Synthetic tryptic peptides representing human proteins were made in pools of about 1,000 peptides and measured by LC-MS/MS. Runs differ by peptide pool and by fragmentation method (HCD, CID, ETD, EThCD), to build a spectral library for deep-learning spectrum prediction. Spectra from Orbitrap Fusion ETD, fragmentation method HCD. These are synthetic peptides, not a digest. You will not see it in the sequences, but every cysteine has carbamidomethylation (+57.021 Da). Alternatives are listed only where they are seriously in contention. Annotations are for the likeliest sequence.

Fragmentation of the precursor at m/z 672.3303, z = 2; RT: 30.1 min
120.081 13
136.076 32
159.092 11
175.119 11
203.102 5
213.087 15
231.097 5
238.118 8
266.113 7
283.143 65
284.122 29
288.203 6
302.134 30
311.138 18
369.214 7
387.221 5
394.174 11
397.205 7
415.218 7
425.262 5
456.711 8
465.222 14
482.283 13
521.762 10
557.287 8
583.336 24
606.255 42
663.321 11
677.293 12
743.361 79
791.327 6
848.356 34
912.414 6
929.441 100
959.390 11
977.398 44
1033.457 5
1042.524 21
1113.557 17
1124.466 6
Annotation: 175.12 [y1]; 288.20 [y2]; 425.26 [y3]; 482.28 [y4]; 583.34 [y5]; 743.36 [y6]; 929.44 [y7]; 465.22 [y7^2]; 1042.52 [y8]; 521.76 [y8^2]; 1113.56 [y9]; 557.29 [y9^2]; 231.10 [b2]; 302.13 [b3]; 415.22 [b4]; 912.41 [y7-17]; 456.71 [y7-17^2]; 213.09 [b2-18]; 284.12 [b3-18]; 397.21 [b4-18]; 203.10 [a2]; 387.22 [a4]; 663.32 [p-18^2]; 159.09 [immonium W]
Possible identities:
#1 ETALWCTGHIR (confident, 99%)
Formula: C58H90N18O17S
Calculated mass: 1342.6452 Da
Precursor mass error: +0.6 ppm
Matched intensity: 58%
Backbone bonds with an ion: 9 of 10
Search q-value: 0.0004
Neutral mass: 1342.646 Da
Order not shown by the fragments: E1-T2